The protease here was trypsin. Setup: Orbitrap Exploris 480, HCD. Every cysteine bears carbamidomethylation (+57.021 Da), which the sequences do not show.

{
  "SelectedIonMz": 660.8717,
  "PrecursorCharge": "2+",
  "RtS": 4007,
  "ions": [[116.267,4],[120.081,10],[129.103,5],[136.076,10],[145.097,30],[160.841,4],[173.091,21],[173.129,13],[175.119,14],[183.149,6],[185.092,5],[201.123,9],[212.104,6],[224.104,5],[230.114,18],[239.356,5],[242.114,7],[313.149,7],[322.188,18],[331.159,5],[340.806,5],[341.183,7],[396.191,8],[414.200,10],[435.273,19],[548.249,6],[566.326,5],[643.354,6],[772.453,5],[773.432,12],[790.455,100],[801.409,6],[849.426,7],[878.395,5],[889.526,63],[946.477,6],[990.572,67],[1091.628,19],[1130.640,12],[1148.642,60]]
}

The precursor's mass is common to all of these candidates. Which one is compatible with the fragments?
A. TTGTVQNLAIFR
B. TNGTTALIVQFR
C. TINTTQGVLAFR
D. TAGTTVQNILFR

The answer is TAGTTVQNILFR, option D. Matched b and y ions: 3 for A, 2 for B, 3 for C and 11 for D.

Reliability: very likely
Peak assignments: 120.081: imm. F; 145.097: a2; 173.091: b2; 173.129: internal-TV-CO; 175.119: y1; 201.123: internal-TV; 212.104: b3-H2O; 230.114: b3; 313.149: b4-H2O; 322.188: y2; 331.159: b4; 414.200: b5-H2O; 435.273: y3; 773.432: y6-NH3; 790.455: y6; 889.526: y7; 990.572: y8; 1091.628: y9; 1130.640: y10-H2O; 1148.642: y10